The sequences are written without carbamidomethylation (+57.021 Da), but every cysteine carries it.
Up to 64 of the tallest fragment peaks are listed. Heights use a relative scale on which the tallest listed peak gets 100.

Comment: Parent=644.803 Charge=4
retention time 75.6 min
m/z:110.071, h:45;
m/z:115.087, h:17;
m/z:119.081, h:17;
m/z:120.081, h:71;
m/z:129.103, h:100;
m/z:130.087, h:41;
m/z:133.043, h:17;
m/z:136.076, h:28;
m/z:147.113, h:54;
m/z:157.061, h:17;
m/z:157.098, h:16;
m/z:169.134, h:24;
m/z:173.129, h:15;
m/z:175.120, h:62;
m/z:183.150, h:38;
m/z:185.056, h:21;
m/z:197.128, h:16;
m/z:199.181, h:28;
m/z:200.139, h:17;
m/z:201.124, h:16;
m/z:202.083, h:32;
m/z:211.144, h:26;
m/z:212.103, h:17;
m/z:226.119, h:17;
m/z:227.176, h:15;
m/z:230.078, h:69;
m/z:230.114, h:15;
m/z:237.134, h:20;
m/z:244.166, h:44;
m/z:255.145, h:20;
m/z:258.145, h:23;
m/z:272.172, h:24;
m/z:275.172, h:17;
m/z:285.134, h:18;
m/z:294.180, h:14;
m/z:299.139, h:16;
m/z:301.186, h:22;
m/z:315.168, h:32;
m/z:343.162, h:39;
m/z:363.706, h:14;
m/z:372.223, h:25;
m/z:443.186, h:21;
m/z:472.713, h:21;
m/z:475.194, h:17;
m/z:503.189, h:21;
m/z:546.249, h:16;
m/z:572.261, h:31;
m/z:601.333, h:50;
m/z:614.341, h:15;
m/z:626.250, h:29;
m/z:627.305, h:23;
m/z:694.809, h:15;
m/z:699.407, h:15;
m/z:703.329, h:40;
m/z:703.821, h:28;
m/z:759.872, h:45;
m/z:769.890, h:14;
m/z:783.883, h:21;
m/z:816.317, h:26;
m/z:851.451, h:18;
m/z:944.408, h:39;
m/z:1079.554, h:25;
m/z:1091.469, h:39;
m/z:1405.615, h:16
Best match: N[Deamidated]NLCPSGSNIISNLFKEDCHQK
Certainty: 65%
Other candidates: NN[Deamidated]LCPSGSNIISNLFKEDCHQK (confidence 35%)
Organism: Homo sapiens | Precursor neutral mass: 2575.183 Da
Annotated peaks (first sequence): H immonium (110.071), F immonium (120.081), y1-H2O+ (129.103), y1-NH3+ (130.087), C(cam) immonium (133.043), y1+ (147.113), a2+ (202.083), b2+ (230.078), y2-NH3+ (258.145), y2+ (275.172), a3+ (315.168), b3+ (343.162), PSGSN internal (443.186), y7++ (472.713), a4+ (475.194), b4+ (503.189), y8++ (546.249), y4+ (572.261), y11-NH3++ (694.809), y11++ (703.329), y12++ (759.872), y6+ (816.317), y7+ (944.408)

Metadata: Biological source: Homo sapiens. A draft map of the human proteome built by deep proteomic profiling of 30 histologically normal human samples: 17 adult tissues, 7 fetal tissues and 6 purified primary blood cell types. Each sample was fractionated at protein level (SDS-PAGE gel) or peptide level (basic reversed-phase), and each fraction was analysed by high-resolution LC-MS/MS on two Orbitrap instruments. Protease: trypsin. Fragmentation by HCD.